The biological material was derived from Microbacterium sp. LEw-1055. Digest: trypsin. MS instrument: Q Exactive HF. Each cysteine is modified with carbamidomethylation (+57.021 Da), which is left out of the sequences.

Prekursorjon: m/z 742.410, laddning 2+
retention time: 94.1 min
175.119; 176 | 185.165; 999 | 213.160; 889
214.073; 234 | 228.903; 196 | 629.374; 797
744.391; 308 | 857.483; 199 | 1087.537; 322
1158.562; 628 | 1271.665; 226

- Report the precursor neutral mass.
  From (m/z − 1.00728) × 2 we get 1482.805 Da.

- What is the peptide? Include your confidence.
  {"VLIADDLDGAAAALR": "99%"}

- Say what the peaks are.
  y_1+ = 175.119; a_2+ = 185.165; b_2+ = 213.160; y_7+ = 629.374; y_8+ = 744.391; y_9+ = 857.483; y_11+ = 1087.537; y_12+ = 1158.562; y_13+ = 1271.665